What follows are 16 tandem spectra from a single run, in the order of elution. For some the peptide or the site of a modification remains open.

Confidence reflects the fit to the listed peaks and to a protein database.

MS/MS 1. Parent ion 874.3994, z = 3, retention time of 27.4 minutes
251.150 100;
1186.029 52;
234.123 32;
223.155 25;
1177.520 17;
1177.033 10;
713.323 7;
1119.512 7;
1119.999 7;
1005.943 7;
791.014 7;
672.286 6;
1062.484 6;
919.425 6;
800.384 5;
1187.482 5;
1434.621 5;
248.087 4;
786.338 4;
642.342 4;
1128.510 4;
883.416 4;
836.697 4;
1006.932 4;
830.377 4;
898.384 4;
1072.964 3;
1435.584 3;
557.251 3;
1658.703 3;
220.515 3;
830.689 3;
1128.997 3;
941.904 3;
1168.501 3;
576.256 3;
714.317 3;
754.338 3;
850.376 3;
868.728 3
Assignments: {"248.087": "y2 +ND", "576.256": "y6", "713.323": "y7 +H", "883.416": "y9 +AV", "1434.621": "y14", "786.338": "y15^2+ +H", "850.376": "y16^2+ +K", "1072.964": "y20^2+", "1186.029": "y22^2+ +PE", "791.014": "y22^3+", "251.150": "b2 +LH", "1128.510": "y21-18^2+", "1128.997": "y21-17^2+", "1177.033": "y22-18^2+", "1177.520": "y22-17^2+", "223.155": "a2", "868.728": "parent-17^3+", "672.286": "internal PESKDD"}
Candidate: LHPESKDDKHGSYEDAVHSGALND (fairly confident)
Backbone bonds with an ion: 9 of 23
Organism: Homo sapiens
Order not fixed by the main ion series: L1-H2, P3-E4, S5-D8, G11-D15, A16-V17, S19-L22, N23-D24

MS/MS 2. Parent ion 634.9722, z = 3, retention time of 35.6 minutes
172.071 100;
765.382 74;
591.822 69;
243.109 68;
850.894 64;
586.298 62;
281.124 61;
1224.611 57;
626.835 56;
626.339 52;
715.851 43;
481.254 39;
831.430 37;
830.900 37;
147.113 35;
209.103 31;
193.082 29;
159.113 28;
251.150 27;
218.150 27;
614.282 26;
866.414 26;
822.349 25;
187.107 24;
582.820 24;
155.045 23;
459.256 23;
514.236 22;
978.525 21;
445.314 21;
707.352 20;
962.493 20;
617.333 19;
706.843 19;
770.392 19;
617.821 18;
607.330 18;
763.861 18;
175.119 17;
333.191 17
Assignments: {"147.113": "y1 +K", "218.150": "y2 +A", "445.314": "y4 +VK", "978.525": "y9", "715.851": "y13^2+", "765.382": "y14^2+ +V", "830.900": "y15^2+ +M", "866.414": "y16^2+ +A", "172.071": "b2 +GN", "243.109": "b3 +A", "481.254": "y9-17^2+", "706.843": "y13-18^2+", "155.045": "b2-17"}
Candidate: GNAMVEEGHFAAEDVKAK (fairly confident)
Backbone bonds with an ion: 8 of 17
Organism: Homo sapiens
Order not fixed by the main ion series: G1-N2, E6-H9, F10-D14, V15-K16

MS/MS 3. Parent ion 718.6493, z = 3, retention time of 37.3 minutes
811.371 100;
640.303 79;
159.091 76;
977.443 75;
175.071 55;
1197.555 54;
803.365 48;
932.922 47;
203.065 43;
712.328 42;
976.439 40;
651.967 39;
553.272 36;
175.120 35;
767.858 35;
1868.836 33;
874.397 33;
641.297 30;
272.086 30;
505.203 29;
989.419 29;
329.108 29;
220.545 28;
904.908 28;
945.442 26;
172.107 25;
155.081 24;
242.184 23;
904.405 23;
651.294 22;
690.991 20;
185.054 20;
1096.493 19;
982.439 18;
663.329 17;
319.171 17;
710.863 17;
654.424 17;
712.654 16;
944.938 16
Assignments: {"175.120": "y1 +R", "319.171": "y3 +GS", "553.272": "y5 +SF", "640.303": "y6 +S", "803.365": "y7 +Y", "874.397": "y8 +A", "989.419": "y9 +D", "767.858": "y14^2+", "811.371": "y15^2+ +S", "904.405": "y16^2+ +W", "932.922": "y17^2+ +G", "976.439": "y18^2+ +S", "651.294": "y18^3+", "203.065": "b2 +DS", "185.054": "b2-18", "272.086": "b3-18", "329.108": "b4-18", "175.071": "a2", "159.091": "Imm-W", "904.908": "y16^2+ iso1"}
Candidate: DSSGWSSSKDKDAYSSFGSR (confident)
Backbone bonds with an ion: 12 of 19
Organism: Homo sapiens
Order not fixed by the main ion series: D1-S2, S7-K11, S16-F17, G18-S19

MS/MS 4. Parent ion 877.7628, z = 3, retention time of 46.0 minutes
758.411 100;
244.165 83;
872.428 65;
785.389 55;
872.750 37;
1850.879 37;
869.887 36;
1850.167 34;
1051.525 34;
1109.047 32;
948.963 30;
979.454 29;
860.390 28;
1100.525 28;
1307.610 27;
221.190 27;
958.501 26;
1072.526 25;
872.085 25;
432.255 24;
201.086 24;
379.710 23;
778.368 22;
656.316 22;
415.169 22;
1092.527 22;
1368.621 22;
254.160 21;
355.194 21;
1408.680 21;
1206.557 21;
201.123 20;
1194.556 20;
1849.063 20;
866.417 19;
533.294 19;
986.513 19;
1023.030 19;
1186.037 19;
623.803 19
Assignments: {"244.165": "y2 +PK", "958.501": "y18^2+", "1023.030": "y19^2+ +E", "1051.525": "y20^2+ +G", "1109.047": "y21^2+ +D", "785.389": "y22^3+ +H", "415.169": "b3 +YNH", "1194.556": "b22^2+", "355.194": "y3-18", "1100.525": "y21-17^2+", "1186.037": "b22-17^2+", "872.085": "parent-17^3+"}
Candidate: YNHDGEAGRLEAFGQGESVLKEPK (tentative)

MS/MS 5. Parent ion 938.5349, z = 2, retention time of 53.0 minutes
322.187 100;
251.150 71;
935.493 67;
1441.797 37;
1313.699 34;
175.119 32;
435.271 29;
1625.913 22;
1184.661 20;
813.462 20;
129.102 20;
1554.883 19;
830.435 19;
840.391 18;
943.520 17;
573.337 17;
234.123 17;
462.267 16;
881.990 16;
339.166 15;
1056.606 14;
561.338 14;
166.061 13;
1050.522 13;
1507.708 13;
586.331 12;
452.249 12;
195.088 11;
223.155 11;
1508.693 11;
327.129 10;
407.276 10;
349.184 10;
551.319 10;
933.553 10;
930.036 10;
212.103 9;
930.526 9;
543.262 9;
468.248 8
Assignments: {"175.119": "y1 +R", "573.337": "y5", "830.435": "y7 +QE", "943.520": "y8 +I", "1056.606": "y9 +L", "1184.661": "y10 +Q", "1313.699": "y11 +E", "1441.797": "y12 +K", "1554.883": "y13 +I", "1625.913": "y14 +A", "813.462": "y14^2+", "881.990": "y15^2+ +H", "251.150": "b2 +LH", "322.187": "b3 +A", "435.271": "b4 +I", "933.553": "b8", "223.155": "a2", "407.276": "a4"}
Candidate: LHAIKEQLIQEGLLDR (confident)
Backbone bonds with an ion: 11 of 15
Organism: Homo sapiens
Order not fixed by the main ion series: Q10-E11, G12-D15
Likely interfering peptide: HGGYKPSDEHKTDLNPDNLQGGDDLDPNYVLSSR (4+, m/z 939.19): b2 195.088, y3 349.184, y4 462.267, y5 561.338, y8 935.493, y9 1050.522, y14 1507.708

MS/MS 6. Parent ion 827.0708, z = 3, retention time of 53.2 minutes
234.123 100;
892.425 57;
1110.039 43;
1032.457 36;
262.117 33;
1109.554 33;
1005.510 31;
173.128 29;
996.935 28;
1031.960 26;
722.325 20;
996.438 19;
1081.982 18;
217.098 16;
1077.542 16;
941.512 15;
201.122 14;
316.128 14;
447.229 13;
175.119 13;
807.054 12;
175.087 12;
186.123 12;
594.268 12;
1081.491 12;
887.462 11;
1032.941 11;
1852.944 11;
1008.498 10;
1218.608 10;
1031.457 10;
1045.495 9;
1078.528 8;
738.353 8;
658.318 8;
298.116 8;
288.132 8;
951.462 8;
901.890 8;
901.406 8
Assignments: {"175.119": "y1 +R", "447.229": "y4 +GTN", "594.268": "y5 +M[Oxidation]", "722.325": "y6 +Q", "892.425": "y8 +GL", "1005.510": "y9 +I", "1218.608": "y11 +NV", "887.462": "y16^2+", "1109.554": "y20^2+", "262.117": "b2 +NF", "1045.495": "b19^2+", "941.512": "y9-64", "1077.542": "y20-64^2+", "234.123": "a2", "186.123": "internal GK"}
Candidate: NFSDNQLQEGKNVIGLQM[Oxidation]GTNR (fairly confident)
Backbone bonds with an ion: 10 of 21
Organism: Homo sapiens
Order not fixed by the main ion series: N1-F2, S3-Q6, L7-K11, N12-V13, G15-L16, T20-N21

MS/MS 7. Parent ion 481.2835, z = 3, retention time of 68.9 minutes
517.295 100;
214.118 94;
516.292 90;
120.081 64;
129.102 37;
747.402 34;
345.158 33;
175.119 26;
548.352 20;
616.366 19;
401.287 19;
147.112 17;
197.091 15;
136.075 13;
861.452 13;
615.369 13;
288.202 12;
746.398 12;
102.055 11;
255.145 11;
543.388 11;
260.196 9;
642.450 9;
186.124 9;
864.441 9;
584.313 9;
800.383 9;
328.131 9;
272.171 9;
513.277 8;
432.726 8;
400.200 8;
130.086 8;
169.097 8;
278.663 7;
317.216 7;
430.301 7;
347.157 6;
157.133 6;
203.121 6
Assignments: {"147.112": "y1 +K", "260.196": "y2 +L", "430.301": "y4 +AV", "543.388": "y5 +L", "642.450": "y6 +V", "513.277": "b5", "584.313": "b6 +A", "800.383": "b8 +SE", "129.102": "y1-18", "130.086": "y1-17", "102.055": "Imm-E"}
Candidate: GRGELASEVLAVLK (fairly confident)
Backbone bonds with an ion: 7 of 13
Organism: Homo sapiens
Order not fixed by the main ion series: G1-L5, S7-E8, A11-V12

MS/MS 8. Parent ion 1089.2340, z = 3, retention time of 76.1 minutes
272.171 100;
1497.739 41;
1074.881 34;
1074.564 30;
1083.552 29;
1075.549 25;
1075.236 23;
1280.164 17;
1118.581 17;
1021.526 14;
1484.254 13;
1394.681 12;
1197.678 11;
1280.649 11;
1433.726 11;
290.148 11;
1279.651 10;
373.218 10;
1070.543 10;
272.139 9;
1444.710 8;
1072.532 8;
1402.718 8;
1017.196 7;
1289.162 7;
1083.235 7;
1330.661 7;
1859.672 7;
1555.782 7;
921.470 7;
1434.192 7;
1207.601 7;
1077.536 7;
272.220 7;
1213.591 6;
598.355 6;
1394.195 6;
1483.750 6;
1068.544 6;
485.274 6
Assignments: {"272.171": "y2 +PR", "1402.718": "y26^2+", "290.148": "b3 +FAA", "1433.726": "b15", "1497.739": "b29^2+", "1070.543": "y9-17", "1279.651": "y23-17^2+", "1394.195": "y26-17^2+", "1444.710": "y27-17^2+", "272.139": "b3-18", "1083.235": "parent-18^3+", "1083.552": "parent-17^3+", "1280.164": "y23-17^2+ iso1"}
Candidate: FAAATGATPIAGRFTPGTFTNQIQAAFREPR (tentative)

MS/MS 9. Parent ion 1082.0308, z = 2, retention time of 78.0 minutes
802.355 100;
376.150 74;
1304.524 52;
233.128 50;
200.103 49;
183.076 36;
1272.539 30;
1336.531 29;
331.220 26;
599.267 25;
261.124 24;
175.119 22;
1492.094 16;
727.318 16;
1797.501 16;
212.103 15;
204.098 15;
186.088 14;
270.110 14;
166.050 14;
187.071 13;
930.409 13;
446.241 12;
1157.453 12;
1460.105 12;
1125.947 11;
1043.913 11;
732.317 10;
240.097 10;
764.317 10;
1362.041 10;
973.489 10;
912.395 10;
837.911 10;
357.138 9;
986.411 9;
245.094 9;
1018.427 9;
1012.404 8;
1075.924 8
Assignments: {"175.119": "y1 +R", "973.489": "y9", "837.911": "y16^2+", "261.124": "b2 +M[Oxidation]L", "233.128": "a2"}
Candidate: M[Oxidation]LLDPMGGIVM[Oxidation]TNDGNAILR (doubtful); M[Oxidation]LLDPM[Oxidation]GGIVMTNDGNAILR (doubtful); QLSLGQGSYTVVQPGDSLEQG (doubtful)

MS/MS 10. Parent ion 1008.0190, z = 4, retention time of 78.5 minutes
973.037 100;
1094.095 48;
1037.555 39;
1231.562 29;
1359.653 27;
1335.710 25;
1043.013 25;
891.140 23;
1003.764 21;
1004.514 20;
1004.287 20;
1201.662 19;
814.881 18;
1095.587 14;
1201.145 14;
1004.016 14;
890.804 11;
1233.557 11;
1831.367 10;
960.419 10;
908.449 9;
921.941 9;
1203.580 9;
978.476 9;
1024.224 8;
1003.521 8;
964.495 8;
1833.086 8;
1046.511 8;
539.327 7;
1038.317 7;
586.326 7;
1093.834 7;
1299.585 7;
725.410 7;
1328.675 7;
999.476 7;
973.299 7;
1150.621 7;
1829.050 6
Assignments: {"973.037": "y20^2+", "1037.555": "y21^2+ +E", "1094.095": "y22^2+ +I", "1150.621": "y23^2+ +I", "1201.145": "y24^2+ +T", "1335.710": "y27^2+ +PGD", "890.804": "y27^3+", "960.419": "b8", "1231.562": "b11 +GTL", "1359.653": "b12 +K", "814.881": "b15^2+ +PGD", "921.941": "b17^2+ +TI", "978.476": "b18^2+ +I", "1043.013": "b19^2+ +E", "1003.521": "parent-18^4+", "1003.764": "parent-17^4+", "891.140": "y27^3+ iso1", "1004.016": "parent-17^4+ iso1"}
Candidate: MIEDAERDGTLKPGDTIIEPTSGNTGIGLALAAAVRGYR (tentative)

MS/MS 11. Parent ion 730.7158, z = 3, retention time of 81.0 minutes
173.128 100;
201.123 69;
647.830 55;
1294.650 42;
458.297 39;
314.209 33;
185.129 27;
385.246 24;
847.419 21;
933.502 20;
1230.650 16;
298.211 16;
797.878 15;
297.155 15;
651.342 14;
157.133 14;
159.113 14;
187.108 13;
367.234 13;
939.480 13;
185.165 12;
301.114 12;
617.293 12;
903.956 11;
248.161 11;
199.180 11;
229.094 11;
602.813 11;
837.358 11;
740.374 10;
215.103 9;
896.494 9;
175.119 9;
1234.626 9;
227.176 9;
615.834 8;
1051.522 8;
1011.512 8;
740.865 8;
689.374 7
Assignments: {"689.374": "y6", "933.502": "y8 +PF", "187.108": "b2 +SV", "159.113": "a2"}
Candidate: SVAEGLSGSLVQEPFQLATEK (tentative)

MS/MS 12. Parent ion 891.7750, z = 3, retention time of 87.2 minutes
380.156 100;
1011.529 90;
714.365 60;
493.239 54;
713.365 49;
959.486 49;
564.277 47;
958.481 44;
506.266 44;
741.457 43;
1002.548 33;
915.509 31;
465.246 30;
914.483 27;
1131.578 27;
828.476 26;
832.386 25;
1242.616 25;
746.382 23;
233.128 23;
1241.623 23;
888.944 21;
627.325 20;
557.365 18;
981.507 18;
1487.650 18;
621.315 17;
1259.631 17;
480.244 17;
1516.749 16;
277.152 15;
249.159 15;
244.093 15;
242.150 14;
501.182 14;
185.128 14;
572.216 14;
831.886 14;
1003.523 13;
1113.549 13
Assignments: {"746.382": "y6", "914.483": "y8 +PA", "1011.529": "y9 +P", "506.266": "y9^2+", "627.325": "b11^2+", "831.886": "b14^2+ +FM[Oxidation]D", "832.386": "b14^2+ iso1"}
Candidate: KLGIDDLVHFDFM[Oxidation]DPPAPETLMR (tentative)

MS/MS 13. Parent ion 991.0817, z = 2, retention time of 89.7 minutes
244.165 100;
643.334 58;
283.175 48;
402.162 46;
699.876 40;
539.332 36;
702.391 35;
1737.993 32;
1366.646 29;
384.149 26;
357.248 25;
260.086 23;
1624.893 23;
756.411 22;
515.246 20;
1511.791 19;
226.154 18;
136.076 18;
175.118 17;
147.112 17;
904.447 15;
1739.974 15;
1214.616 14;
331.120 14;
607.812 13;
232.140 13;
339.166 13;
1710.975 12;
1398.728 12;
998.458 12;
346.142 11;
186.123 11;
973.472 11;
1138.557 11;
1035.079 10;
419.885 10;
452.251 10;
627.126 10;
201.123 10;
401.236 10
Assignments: {"147.112": "y1 +K", "244.165": "y2 +P", "357.248": "y3 +I", "1214.616": "b12", "607.812": "b12^2+", "643.334": "b13^2+ +A", "1398.728": "b14 +L", "699.876": "b14^2+", "756.411": "b15^2+ +L", "1624.893": "b16 +I", "1737.993": "b17 +I", "226.154": "y2-18"}
Candidate: GRAQLGVQAFADALLIIPK (fairly confident)
Backbone bonds with an ion: 7 of 18
Organism: Homo sapiens
Order not fixed by the main ion series: G1-D12

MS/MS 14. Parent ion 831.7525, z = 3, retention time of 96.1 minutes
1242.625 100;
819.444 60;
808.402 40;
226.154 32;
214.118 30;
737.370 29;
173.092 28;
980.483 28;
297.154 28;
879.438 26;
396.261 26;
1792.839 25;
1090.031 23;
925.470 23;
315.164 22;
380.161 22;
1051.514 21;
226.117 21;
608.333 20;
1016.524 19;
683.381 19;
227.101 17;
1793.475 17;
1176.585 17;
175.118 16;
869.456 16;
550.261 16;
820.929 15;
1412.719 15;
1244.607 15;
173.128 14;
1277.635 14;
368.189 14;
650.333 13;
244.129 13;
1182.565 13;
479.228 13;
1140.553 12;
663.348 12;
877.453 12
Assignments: {"175.118": "y1 +R", "683.381": "y5", "869.456": "y6 +W", "1016.524": "y7 +F", "1242.625": "y9 +PE", "1412.719": "y11 +GI", "819.444": "y13^2+ +PK", "925.470": "y15^2+ +PD", "1090.031": "y18^2+ +AEE", "1140.553": "y19^2+ +T", "214.118": "b3 +AAA", "315.164": "b4 +T", "297.154": "b4-18", "368.189": "b5-18", "1792.839": "b17-18", "173.092": "internal AT", "226.117": "internal AAT-18", "226.154": "internal PK", "227.101": "internal EP", "244.129": "internal AAT", "608.333": "internal PDPKGI"}
Candidate: AAATAEEPDPKGIPEFWFTIFR (fairly confident)
Backbone bonds with an ion: 10 of 21
Organism: Homo sapiens
Order not fixed by the main ion series: A5-E7, P8-D9, P10-K11, G12-I13, P14-E15, F18-F21
Likely interfering peptide: LCYVALDFEQEMATAASSSSLEK (3+, m/z 831.72): b3 380.161, b4 479.228, b5 550.261, y6 650.333, b6 663.348, y8 808.402, y9 879.438, y10 980.483, y11 1051.514

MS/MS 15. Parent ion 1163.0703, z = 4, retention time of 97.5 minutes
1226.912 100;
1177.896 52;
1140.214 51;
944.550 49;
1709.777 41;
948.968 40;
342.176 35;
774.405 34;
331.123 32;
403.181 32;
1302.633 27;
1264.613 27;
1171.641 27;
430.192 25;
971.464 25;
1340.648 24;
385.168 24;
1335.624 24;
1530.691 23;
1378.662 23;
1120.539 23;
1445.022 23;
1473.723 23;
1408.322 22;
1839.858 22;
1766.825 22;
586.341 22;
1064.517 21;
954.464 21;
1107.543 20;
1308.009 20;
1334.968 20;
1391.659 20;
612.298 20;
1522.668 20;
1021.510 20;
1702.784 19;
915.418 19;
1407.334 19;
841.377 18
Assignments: {"944.550": "y8", "586.341": "y10^2+ +NI", "774.405": "y13^2+ +NFD", "948.968": "y16^2+ +AYD", "1709.777": "y29^2+", "1140.214": "y29^3+", "1177.896": "y30^3+ +I", "1839.858": "y31^2+ +F", "1226.912": "y31^3+", "1264.613": "y32^3+ +L", "1302.633": "y33^3+ +N", "1340.648": "y34^3+ +N", "1407.334": "y36^3+ +SL", "430.192": "b4", "971.464": "b9", "612.298": "b6-18", "841.377": "b8-17", "954.464": "b9-17", "331.123": "internal NES", "342.176": "internal LNN"}
Candidate: SVNESLNNLFITEEDYQALRTSIDAYDNFDNISLAQRLEK (fairly confident)
Backbone bonds with an ion: 11 of 39
Organism: Homo sapiens
Order not fixed by the main ion series: S1-E4, S5-L6, T12-D24, A25-D27, N28-D30, N31-I32, S33-K40

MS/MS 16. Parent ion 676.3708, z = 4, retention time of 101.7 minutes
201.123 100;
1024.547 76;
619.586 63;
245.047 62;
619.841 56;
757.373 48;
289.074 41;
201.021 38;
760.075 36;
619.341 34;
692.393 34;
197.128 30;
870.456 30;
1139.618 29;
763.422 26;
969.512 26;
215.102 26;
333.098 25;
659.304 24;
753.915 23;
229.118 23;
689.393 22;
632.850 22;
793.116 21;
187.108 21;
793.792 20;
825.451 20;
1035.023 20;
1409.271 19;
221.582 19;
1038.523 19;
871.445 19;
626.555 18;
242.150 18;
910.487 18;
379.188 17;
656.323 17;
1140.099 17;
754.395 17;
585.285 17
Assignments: {"585.285": "y4", "656.323": "y5 +A", "757.373": "y6 +T", "379.188": "y6^2+", "870.456": "y7 +L", "969.512": "y8 +V", "1139.618": "y19^2+", "760.075": "y19^3+", "793.116": "y20^3+ +V", "825.451": "y21^3+ +P", "619.341": "y21^4+", "229.118": "b2 +DL", "201.123": "a2", "619.586": "y21^4+ iso1", "619.841": "y21^4+ iso2"}
Candidate: DLPVGLEELRQLELQVLTAHSWR (fairly confident)
Backbone bonds with an ion: 8 of 22
Order not fixed by the main ion series: D1-L2, G5-Q15, H20-R23

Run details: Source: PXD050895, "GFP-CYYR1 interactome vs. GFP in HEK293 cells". Species sampled: Homo sapiens. GFP-Trap pull-down from transfected HEK293 lysates, on-bead trypsin/LysC digestion, C18 StageTip desalting; nanoLC (50 cm C18, 91 min gradient) on Q Exactive HF-X, data-dependent top-20 HCD, label-free quantification. The sample: strain: HEK293; material: cell lysate; extract: GFP-Trap affinity pull-down. Protease for the digest: trypsin. Instrument = Q Exactive HF-X; fragmentation = HCD.